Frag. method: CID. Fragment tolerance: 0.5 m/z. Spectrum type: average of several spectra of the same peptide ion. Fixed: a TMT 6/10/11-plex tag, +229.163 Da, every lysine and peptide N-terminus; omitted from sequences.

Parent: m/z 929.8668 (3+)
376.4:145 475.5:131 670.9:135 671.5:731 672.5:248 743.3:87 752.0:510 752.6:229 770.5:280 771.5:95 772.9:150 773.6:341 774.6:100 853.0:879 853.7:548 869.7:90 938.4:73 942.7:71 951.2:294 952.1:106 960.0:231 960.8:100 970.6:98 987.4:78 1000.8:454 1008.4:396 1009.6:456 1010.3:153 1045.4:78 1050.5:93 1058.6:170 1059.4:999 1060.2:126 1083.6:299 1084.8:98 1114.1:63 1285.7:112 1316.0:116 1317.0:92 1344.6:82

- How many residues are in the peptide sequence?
  Residue count: 19.

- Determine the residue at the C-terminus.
  It is lysine (K).

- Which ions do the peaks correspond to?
  y1 +K: 376.4
y2 +V: 475.5
y4 +PV: 671.5
y5 +V: 770.5
y6 +V: 869.7
y7 +T: 970.6
y8 +L: 1083.6
y10 +SD: 1285.7
y14²⁺: 1008.4
b5: 773.6
b9²⁺: 752.0
b11²⁺ +SD: 853.0
b13²⁺ +LT: 960.0
b14²⁺ +V: 1009.6
b15²⁺ +V: 1059.4
b13-H2O²⁺: 951.2
b15-NH3²⁺ or b15-H2O²⁺: 1050.5
y4 M+1: 672.5
y5 M+1: 771.5
b5 M+1: 774.6
y8 M+1: 1084.8

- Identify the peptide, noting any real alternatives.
  NSINDAWKDSDLTVVPVVK
Reliability: 99%
Other candidates: nothing close

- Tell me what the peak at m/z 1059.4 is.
  m/z 1059.4 corresponds to b15²⁺, i.e. the first 15 residues (NSINDAWKDSDLTVV), charge 2+.

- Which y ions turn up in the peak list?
  y1, y2, y4, y5, y6, y7, y8, y10 and y14.